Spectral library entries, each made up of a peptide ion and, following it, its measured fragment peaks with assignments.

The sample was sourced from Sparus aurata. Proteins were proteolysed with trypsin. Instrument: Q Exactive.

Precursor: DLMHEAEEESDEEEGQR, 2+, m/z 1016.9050
1768.15 = 452
1673.63 = 292 (b14)
1536.59 = 796 (y13)
1408.55 = 890 (y12 M+1)
1407.55 = 857 (y12)
1336.51 = 562 (y11)
1207.47 = 472 (y10)
1078.42 = 320 (y9)
1008.89 = 434
1007.89 = 244 (precursor-H2O++)
1005.52 = 217
949.38 = 353 (y8)
903.35 = 328 (y15++ M+1)
902.85 = 201 (y15++)
857.21 = 180
837.83 = 1000
837.32 = 774
826.33 = 279 (b7)
785.87 = 227
785.80 = 406
747.32 = 349 (y6)
697.30 = 223 (b6)
626.26 = 704 (b5)
586.74 = 192
535.05 = 183
497.22 = 482 (b4)
489.24 = 190 (y4)
469.22 = 321 (a4)
442.03 = 346
360.20 = 383 (y3)
282.89 = 375
271.87 = 192
269.10 = 282 (int(MH))
267.11 = 434 (int(HE))
229.12 = 291 (b2)
201.12 = 247 (a2)
196.46 = 337
196.45 = 219
175.12 = 404 (y1)
144.33 = 373
Conf.: near certain, 99%

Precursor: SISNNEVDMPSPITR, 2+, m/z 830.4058
1459.68 = 165 (y13)
1258.60 = 155 (y11)
1144.56 = 224 (y10)
1108.52 = 198
1095.50 = 187
1015.52 = 550 (y9)
973.95 = 141
942.38 = 170
938.43 = 229
931.53 = 174
923.45 = 134
916.45 = 712 (y8)
860.85 = 231
803.33 = 140
801.42 = 814 (y7)
670.38 = 1000 (y6)
543.33 = 220
486.30 = 170 (y4)
445.16 = 144 (int(SNNE))
442.02 = 137
346.17 = 224
333.19 = 138
282.89 = 158
276.17 = 146 (y2)
244.09 = 153 (int(NE))
228.13 = 128
214.12 = 156
212.10 = 152
201.12 = 318 (b2)
196.45 = 153
186.12 = 398
183.11 = 132 (b2-H2O)
175.12 = 308 (y1)
173.13 = 569 (a2)
169.10 = 135
147.11 = 168
136.08 = 690
131.12 = 138
129.10 = 224
120.08 = 138
Conf.: near certain, 99%

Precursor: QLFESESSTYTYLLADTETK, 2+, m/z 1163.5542
2084.95 = 295 (y18)
1937.89 = 373 (y17)
1809.84 = 631 (y16 M+1)
1808.83 = 516 (y16)
1721.81 = 298 (y15)
1593.76 = 663 (y14 M+1)
1592.76 = 542 (y14)
1505.73 = 491 (y13)
1439.69 = 260
1419.70 = 285
1418.72 = 333
1325.61 = 236
1318.66 = 478 (y11 M+1)
1317.65 = 452 (y11)
1155.04 = 348 (precursor-NH3++)
1154.59 = 755 (y10)
1053.54 = 481 (y9)
890.48 = 535 (y8)
777.39 = 890 (y7)
664.31 = 864 (y6)
628.34 = 254
593.27 = 665 (y5)
540.31 = 705
501.23 = 341 (b4-NH3)
500.25 = 214 (b4-H2O)
478.25 = 675 (y4)
389.22 = 544 (b3)
372.19 = 542 (b3-NH3)
371.21 = 220 (b3-H2O)
364.15 = 295 (int(FES))
277.12 = 782 (int(FE))
258.11 = 333
248.16 = 380 (y2)
243.10 = 276
242.15 = 723 (b2)
240.10 = 444
224.14 = 354 (b2-H2O)
214.15 = 1000 (a2)
197.13 = 549
196.14 = 244
Conf.: near certain, 99%

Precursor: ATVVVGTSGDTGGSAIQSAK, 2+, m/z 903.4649
1768.12 = 129
1435.69 = 384 (y16)
1336.63 = 630 (y15)
1318.62 = 129 (y15-H2O)
1279.61 = 146 (y14)
1202.64 = 117
1188.58 = 286
1178.56 = 310 (y13)
1091.52 = 404 (y12)
1034.51 = 191 (y11)
919.48 = 255 (y10)
818.44 = 182 (y9)
733.43 = 285
731.39 = 177
681.35 = 130
643.35 = 245
601.83 = 168
546.32 = 195 (y5)
441.99 = 113
433.24 = 167 (y4)
416.21 = 129 (y4-NH3)
407.15 = 247
375.22 = 111
371.23 = 570 (b4)
359.19 = 119
353.21 = 119 (b4-H2O)
343.23 = 288 (a4)
291.17 = 182
282.88 = 143
272.16 = 484 (b3)
254.15 = 1000 (b3-H2O)
244.16 = 141 (a3)
244.09 = 193
196.44 = 114
175.12 = 168
147.11 = 237 (y1)
144.33 = 124
136.07 = 139
130.09 = 150 (y1-NH3)
129.10 = 270 (y1-H2O)
Conf.: near certain, 99%

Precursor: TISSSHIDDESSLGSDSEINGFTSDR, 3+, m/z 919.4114
1768.02 = 132
1497.67 = 105 (y14)
1430.64 = 103
1384.58 = 608 (y13)
1367.57 = 108 (y13-NH3)
1366.58 = 119 (y13-H2O)
1327.57 = 172 (y12)
1260.54 = 241 (b12 M+1)
1259.53 = 191 (b12)
1241.53 = 406 (b12-H2O)
1240.54 = 221 (y11)
1223.51 = 240 (y11-NH3)
1172.50 = 199 (b11)
1125.51 = 437 (y10)
1085.47 = 229 (b10)
1059.57 = 193
1038.48 = 321 (y9)
1037.58 = 153
1027.39 = 135
1009.38 = 97
956.43 = 112 (b9)
909.44 = 578 (y8)
871.34 = 148
834.80 = 101
807.33 = 103
796.35 = 1000 (y7)
785.85 = 113
726.37 = 130 (b7)
682.31 = 551 (y6)
625.30 = 116 (y5)
621.26 = 97 (b12-H2O++)
612.26 = 126 (y11-NH3++)
543.24 = 149 (b10++)
478.22 = 291 (y4)
442.03 = 127
377.18 = 143 (y3)
282.89 = 188
228.13 = 100 (int(IN))
215.14 = 114 (b2)
196.45 = 182
Conf.: near certain, 99%